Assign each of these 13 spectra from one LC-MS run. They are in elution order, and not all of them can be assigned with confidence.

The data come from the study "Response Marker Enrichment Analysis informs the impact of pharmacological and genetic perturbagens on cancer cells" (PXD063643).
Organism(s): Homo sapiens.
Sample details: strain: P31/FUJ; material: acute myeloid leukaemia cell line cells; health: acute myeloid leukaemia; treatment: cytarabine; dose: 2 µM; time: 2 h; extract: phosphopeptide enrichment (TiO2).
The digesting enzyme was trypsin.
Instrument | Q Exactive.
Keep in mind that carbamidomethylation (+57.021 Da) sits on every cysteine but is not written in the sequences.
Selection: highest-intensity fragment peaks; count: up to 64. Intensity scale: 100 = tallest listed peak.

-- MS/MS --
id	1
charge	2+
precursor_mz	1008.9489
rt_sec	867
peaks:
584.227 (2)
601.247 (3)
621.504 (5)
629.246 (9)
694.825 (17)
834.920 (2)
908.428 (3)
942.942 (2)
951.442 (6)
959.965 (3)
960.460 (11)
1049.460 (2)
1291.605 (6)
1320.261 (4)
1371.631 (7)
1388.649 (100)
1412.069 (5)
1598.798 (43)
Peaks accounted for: 1388.649 y12, 1598.798 y14, 694.825 y12²⁺, 629.246 b5, 1371.631 y12-NH3, 951.442 y8-H2O, 1291.605 y11, 601.247 a5, 959.965 prec-H3PO4²⁺
Best match: NHS(+79.97)PLPPPQTNHEEPSR
Assignment confidence: 60%

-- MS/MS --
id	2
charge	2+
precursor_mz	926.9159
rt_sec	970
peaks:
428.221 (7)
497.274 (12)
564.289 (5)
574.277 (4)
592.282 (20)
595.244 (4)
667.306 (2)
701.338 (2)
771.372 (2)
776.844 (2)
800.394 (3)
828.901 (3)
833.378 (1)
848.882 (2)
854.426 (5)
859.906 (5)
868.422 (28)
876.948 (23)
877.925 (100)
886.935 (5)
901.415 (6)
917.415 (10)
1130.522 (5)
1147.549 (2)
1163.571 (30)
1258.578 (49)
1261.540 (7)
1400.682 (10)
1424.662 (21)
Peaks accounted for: 877.925 prec-H3PO4²⁺, 1258.578 b13, 1163.571 y11-H3PO4, 1424.662 b15-H3PO4, 592.282 b7, 497.274 y5-H3PO4, 1261.540 y11, 901.415 b10, 1130.522 b12, 564.289 a7, 854.426 y8-H3PO4, 574.277 b7-H2O, 595.244 y5, 776.844 y14²⁺, 667.306 int PPDTQQ, 771.372 y15-H3PO4²⁺
Best match: GVGSGPHPPDTQQPS(+79.97)PSK
Assignment confidence: 80%
Close rivals: GVGSGPHPPDTQQPSPS(+79.97)K [10%]
The doubt is over which residue is modified.
Species: Homo sapiens

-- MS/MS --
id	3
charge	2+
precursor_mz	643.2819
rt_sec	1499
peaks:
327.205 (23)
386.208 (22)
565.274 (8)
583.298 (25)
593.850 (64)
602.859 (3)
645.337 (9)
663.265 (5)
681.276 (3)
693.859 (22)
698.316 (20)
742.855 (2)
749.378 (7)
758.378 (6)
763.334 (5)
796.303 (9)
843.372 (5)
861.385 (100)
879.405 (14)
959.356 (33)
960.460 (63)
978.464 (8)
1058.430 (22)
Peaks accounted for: 861.385 y7-H3PO4, 960.460 y8-H3PO4, 959.356 y7, 583.298 y5-H3PO4, 327.205 b3, 1058.430 y8, 386.208 y3, 698.316 y6-H3PO4, 796.303 y6, 663.265 y5-H2O, 681.276 y5
Best match: NLVYDQS(+79.97)PNR
Assignment confidence: 99%
Chemical formula: C51H81N16O21P; Calculated monoisotopic mass: 1284.5500 Da; Share of listed intensity explained: 68%; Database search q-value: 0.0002; Species: Homo sapiens; Residues whose order the peaks leave open: N1-L2, Q6-S7, P8-R10

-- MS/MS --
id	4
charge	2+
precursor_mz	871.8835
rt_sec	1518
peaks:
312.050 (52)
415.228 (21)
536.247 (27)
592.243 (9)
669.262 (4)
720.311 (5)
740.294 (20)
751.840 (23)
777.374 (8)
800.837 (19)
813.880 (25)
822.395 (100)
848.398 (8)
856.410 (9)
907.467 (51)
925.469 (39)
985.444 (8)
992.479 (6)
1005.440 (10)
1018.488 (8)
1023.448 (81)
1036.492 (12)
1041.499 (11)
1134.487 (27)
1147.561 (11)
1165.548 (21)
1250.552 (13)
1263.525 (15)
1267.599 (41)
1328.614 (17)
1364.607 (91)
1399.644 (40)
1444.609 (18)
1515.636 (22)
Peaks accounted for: 1023.448 y10, 925.469 y10-H3PO4, 1134.487 y11-H2O, 1515.636 y14, 415.228 y4, 740.294 y7, 1444.609 y13, 1263.525 y12-H2O, 1005.440 y10-H2O, 985.444 b9-H2O, 720.311 b6, 669.262 y6
Best match: VQAYEEPSVASS(+79.97)PNGK
Assignment confidence: 70%
Close rivals: VQAYEEPSVAS(+79.97)SPNGK [20%]
The doubt is over which residue is modified.
Species: Homo sapiens

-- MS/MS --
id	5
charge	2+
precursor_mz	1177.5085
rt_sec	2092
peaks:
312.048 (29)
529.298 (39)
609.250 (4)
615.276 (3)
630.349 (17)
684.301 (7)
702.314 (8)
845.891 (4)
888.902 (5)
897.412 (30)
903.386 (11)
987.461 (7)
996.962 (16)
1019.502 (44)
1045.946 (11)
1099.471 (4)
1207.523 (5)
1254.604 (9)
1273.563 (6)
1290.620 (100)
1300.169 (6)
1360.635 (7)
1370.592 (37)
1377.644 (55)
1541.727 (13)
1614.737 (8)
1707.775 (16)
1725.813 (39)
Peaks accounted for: 1290.620 y12, 1377.644 y13, 1019.502 y9, 529.298 y5, 897.412 y17-H3PO4²⁺, 630.349 y6, 1707.775 y16-NH3, 1360.635 y13-NH3
Best match: YTPTS(+79.97)PSYSPSSPEYTPTSPK
Assignment confidence: 80%

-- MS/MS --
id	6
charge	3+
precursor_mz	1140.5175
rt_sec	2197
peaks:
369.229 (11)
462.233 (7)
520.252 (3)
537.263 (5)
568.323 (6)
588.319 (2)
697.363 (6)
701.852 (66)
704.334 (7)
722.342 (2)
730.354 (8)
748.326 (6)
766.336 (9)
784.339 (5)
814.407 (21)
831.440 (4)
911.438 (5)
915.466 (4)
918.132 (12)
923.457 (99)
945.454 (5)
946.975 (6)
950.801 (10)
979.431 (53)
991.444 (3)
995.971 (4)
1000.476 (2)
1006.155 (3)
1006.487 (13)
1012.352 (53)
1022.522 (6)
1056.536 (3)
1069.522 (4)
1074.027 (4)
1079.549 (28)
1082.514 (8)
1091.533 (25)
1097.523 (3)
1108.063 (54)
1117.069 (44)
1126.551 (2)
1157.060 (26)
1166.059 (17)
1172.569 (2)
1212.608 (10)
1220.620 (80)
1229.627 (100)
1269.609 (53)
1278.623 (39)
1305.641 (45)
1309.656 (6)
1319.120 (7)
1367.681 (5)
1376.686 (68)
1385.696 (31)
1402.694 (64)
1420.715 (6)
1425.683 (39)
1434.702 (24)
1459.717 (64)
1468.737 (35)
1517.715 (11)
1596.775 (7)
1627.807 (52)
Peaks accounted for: 1229.627 y24-H3PO4²⁺, 923.457 y8, 701.852 y13²⁺, 1459.717 y14, 1402.694 y13, 1269.609 y24-H2O²⁺, 1627.807 y16, 1305.641 y12, 1117.069 y22-H3PO4²⁺, 1278.623 y24²⁺, 1425.683 y28-H2O²⁺, 1079.549 y10, 1157.060 y22-H2O²⁺, 814.407 y16²⁺, 1166.059 y22²⁺, 1517.715 y30-H3PO4²⁺, 766.336 b9-H3PO4, 730.354 y14²⁺, 462.233 y8²⁺, 946.975 y19-H3PO4²⁺, 1022.522 y9, 568.323 y5, 697.363 y6, 1074.027 y20²⁺, 995.971 y19²⁺, 991.444 b11-H3PO4
Best match: GTEPS(+79.97)PGGTPQPSRPVS(+79.97)PAGPPEGVPEEAQPPR
Assignment confidence: 80%
Close rivals: GT(+79.97)EPSPGGTPQPSRPVS(+79.97)PAGPPEGVPEEAQPPR [10%]
The doubt is over which residue is modified.
Species: Homo sapiens

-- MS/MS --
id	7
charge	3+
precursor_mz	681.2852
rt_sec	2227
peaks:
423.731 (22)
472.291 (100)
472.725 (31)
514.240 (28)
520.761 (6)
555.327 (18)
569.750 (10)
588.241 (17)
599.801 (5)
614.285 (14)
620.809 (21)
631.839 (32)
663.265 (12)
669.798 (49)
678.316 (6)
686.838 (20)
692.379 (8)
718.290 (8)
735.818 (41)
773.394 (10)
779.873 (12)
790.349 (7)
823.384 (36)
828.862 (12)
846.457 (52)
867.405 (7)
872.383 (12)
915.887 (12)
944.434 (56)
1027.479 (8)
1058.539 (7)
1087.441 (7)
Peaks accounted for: 472.291 y4, 944.434 y8, 846.457 y8-H3PO4, 735.818 y13-H3PO4²⁺, 472.725 y8²⁺, 514.240 y9-H3PO4²⁺, 423.731 y8-H3PO4²⁺, 555.327 y5-H3PO4, 614.285 y11-H3PO4²⁺, 828.862 y14-H3PO4²⁺, 663.265 y11²⁺, 915.887 y16-H3PO4²⁺, 872.383 y15-H3PO4²⁺, 692.379 y6-H3PO4, 718.290 y12-H2O²⁺, 1027.479 y9-H3PO4, 790.349 y6, 678.316 y12-H3PO4²⁺
Best match: LSSWDQAET(+79.97)PGHT(+79.97)PSLR
Assignment confidence: 98%
Chemical formula: C81H126N24O34P2; Calculated monoisotopic mass: 2040.8344 Da; Share of listed intensity explained: 65%; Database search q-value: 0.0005; Species: Homo sapiens; Residues whose order the peaks leave open: L1-Q6, A7-T9, P10-G11, H12-T13, P14-R17

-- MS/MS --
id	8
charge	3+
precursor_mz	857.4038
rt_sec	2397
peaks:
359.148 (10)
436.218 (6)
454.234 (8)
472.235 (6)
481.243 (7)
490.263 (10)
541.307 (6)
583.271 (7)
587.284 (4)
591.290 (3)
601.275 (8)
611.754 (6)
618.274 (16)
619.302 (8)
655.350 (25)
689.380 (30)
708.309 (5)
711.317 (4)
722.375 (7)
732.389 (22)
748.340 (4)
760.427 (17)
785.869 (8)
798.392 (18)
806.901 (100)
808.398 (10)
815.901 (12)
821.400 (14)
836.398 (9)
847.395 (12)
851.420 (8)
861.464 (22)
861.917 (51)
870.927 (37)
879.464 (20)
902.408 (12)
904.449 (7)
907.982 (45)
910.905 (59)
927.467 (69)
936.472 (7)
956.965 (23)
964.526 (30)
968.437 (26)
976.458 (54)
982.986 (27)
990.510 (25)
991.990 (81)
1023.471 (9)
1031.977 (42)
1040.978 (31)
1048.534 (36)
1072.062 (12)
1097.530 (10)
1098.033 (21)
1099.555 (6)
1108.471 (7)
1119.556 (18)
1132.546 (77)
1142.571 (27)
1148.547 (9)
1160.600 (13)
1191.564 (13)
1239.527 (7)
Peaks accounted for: 806.901 y15-H3PO4²⁺, 991.990 b19-H3PO4²⁺, 1132.546 y10, 927.467 b18-H3PO4²⁺, 910.905 b17-H2O²⁺, 976.458 b18²⁺, 1031.977 b19-H2O²⁺, 870.927 b17-H3PO4²⁺, 1048.534 y19-H3PO4²⁺, 1040.978 b19²⁺, 1142.571 y21-H3PO4²⁺, 732.389 b7, 1098.033 y19²⁺+i, 1191.564 y21²⁺, 490.263 y4, 1097.530 y19²⁺, 619.302 b6, 601.275 b6-H2O, 472.235 b5-H2O, 711.317 b13-NH3²⁺
Best match: STSTLEIQPSRAS(+79.97)PTSDIESVER
Assignment confidence: 75%
Close rivals: STSTLEIQPS(+79.97)RASPTSDIESVER [10%]
The doubt is over which residue is modified.
Species: Homo sapiens

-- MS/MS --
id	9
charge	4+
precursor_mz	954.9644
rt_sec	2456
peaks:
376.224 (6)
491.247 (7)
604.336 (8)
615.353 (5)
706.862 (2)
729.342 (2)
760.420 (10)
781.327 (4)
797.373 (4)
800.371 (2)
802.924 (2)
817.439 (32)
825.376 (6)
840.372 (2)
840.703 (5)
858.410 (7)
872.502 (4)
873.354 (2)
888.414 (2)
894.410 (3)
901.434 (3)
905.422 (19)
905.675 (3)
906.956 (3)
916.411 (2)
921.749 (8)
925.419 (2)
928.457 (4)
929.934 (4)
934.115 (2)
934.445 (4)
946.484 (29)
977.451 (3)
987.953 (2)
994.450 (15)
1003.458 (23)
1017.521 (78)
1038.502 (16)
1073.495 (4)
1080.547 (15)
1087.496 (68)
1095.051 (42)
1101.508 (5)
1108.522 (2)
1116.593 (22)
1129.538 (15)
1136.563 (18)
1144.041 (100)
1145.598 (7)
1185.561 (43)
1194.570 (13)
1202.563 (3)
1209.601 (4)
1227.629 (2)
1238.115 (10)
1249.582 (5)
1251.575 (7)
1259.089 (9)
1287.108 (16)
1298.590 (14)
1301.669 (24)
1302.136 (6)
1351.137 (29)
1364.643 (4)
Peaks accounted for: 1144.041 b23²⁺, 1017.521 y11, 1087.496 b22²⁺, 1185.561 b24-H2O²⁺, 1095.051 b23-H3PO4²⁺, 817.439 y9, 1351.137 b27²⁺, 946.484 y10, 1301.669 y14, 1003.458 b20²⁺, 1116.593 y12, 1038.502 b22-H3PO4²⁺, 1287.108 b26²⁺, 994.450 b20-H2O²⁺, 1298.590 b14-H3PO4, 1194.570 b24²⁺, 760.420 y8, 1238.115 b26-H3PO4²⁺, 604.336 y6, 858.410 b26³⁺, 491.247 y5, 1302.136 b27-H3PO4²⁺, 376.224 y4, 825.376 b16²⁺, 1249.582 b25-H2O²⁺, 1209.601 b25-H3PO4²⁺, 1073.495 b12, 934.445 b28³⁺+i, 706.862 y15-NH3²⁺, 1227.629 y13-NH3, 800.371 b9, 934.115 b28³⁺
Best match: SLDGAAAVDSADRS(+79.97)PRPTSAPAITQGQVAEGGVLDASAK
Assignment confidence: 65%
Close rivals: SLDGAAAVDS(+79.97)ADRSPRPTSAPAITQGQVAEGGVLDASAK [15%]; SLDGAAAVDSADRSPRPTS(+79.97)APAITQGQVAEGGVLDASAK [5%]
The doubt is over which residue is modified.
Species: Homo sapiens

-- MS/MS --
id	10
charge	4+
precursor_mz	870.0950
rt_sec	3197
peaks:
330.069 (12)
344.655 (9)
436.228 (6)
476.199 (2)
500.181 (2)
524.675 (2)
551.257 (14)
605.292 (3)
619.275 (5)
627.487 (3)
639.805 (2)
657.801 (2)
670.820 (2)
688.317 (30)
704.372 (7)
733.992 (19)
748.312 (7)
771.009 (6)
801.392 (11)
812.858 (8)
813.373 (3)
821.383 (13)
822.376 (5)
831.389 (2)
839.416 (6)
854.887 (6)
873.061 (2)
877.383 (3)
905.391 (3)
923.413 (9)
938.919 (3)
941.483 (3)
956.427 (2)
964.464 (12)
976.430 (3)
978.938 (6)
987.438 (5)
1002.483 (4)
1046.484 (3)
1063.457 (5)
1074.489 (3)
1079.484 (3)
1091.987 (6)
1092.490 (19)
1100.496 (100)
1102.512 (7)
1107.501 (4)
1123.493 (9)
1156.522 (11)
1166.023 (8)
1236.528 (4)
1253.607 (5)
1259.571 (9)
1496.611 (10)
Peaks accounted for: 1100.496 y17²⁺, 688.317 y5, 733.992 y17³⁺, 551.257 y4, 964.464 y7, 1156.522 y18-NH3²⁺, 801.392 y6, 1496.611 y11, 344.655 y5²⁺, 923.413 y14²⁺, 704.372 int PEQHLV, 1091.987 y17-NH3²⁺, 978.938 y15-NH3²⁺, 436.228 y3, 854.887 y13²⁺, 987.438 y15²⁺
Best match: GYDS(+79.97)EDDTWEPEQHLVNCEEYIHDFNR
Assignment confidence: 40%
Close rivals: GY(+79.97)DSEDDTWEPEQHLVNCEEYIHDFNR [25%]; GYDSEDDT(+79.97)WEPEQHLVNCEEYIHDFNR [20%]
The doubt is over which residue is modified.
Species: Homo sapiens

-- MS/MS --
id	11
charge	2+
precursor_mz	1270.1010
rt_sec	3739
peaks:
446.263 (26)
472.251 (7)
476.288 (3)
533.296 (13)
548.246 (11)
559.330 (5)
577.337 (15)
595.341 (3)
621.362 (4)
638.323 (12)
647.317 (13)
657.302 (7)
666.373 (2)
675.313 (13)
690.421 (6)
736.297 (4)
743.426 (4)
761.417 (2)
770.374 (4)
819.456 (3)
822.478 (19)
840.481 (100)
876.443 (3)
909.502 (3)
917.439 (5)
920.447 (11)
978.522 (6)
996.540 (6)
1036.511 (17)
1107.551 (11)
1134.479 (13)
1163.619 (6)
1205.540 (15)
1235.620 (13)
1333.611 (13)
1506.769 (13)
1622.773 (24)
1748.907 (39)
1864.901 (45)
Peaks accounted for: 840.481 y8, 1864.901 y17, 446.263 y4, 1622.773 y15, 822.478 y8-H2O, 577.337 b6-H3PO4, 1205.540 y11-NH3, 1333.611 y12-H2O, 647.317 a6, 675.313 b6, 533.296 y5, 657.302 b6-H2O, 996.540 y10-H3PO4, 690.421 b7-H3PO4, 917.439 b8, 743.426 y7, 909.502 y9-H3PO4, 819.456 b8-H3PO4
Best match: TPS(+79.97)PLVLEGTIEQSS(+79.97)PPLSPTTK
Assignment confidence: 60%
Close rivals: T(+79.97)PSPLVLEGTIEQSS(+79.97)PPLSPTTK [20%]; TPS(+79.97)PLVLEGTIEQS(+79.97)SPPLSPTTK [5%]
The doubt is over which residue is modified.
Species: Homo sapiens

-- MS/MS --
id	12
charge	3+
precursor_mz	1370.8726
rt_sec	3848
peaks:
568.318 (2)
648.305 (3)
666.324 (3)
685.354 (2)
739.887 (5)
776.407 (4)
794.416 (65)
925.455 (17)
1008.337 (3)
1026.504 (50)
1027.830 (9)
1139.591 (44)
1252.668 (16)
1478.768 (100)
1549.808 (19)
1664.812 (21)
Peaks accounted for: 1478.768 y13, 794.416 y7, 1026.504 y9, 1139.591 y10, 1664.812 y15, 1549.808 y14, 925.455 y8, 1252.668 y11, 1027.830 b18-H3PO4²⁺, 739.887 y13²⁺, 776.407 y7-H2O, 648.305 int PENLGH, 1008.337 b9, 568.318 y5, 685.354 int PEIITM
Best match: DQCCSGKGDMS(+79.97)DEDDENEFFDAPEIITMPENLGHK
Assignment confidence: 70%
Close rivals: DQCCS(+79.97)GKGDMSDEDDENEFFDAPEIITMPENLGHK [20%]
The doubt is over which residue is modified.
Species: Homo sapiens

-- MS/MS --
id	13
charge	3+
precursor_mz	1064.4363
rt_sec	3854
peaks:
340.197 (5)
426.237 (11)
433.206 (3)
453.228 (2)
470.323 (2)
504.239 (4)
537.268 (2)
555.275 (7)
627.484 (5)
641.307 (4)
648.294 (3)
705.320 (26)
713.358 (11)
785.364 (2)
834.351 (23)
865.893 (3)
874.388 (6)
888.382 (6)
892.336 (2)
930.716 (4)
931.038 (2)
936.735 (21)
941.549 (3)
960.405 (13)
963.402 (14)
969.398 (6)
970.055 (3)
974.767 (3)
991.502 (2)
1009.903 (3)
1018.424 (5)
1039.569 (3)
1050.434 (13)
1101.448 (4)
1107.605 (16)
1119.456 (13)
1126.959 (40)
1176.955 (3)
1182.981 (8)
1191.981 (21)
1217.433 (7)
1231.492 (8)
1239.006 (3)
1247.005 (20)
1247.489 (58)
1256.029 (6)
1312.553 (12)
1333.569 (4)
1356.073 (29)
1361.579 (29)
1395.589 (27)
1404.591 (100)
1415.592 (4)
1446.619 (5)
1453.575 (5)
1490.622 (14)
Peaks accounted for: 1126.959 y21-H3PO4²⁺, 1361.579 y13-H3PO4, 1395.589 b26-H3PO4²⁺, 705.320 y7, 834.351 y8, 963.402 y9, 1490.622 y14-H3PO4, 1050.434 y10, 1119.456 y11-H3PO4, 960.405 y18-H3PO4²⁺, 426.237 int PSLQ, 555.275 int PSLQE, 1217.433 y11, 874.388 y16-H3PO4²⁺, 504.239 y4, 433.206 y3, 648.294 y6
Best match: (+42.01)-MLPSLQESMDGDEKELES(+79.97)SEEGGSAEER
Assignment confidence: 95%
Chemical formula: C124H200N33O59PS2; Calculated monoisotopic mass: 3190.2843 Da; Share of listed intensity explained: 38%; Species: Homo sapiens; Residues whose order the peaks leave open: M1-E17, G23-S24, E26-R28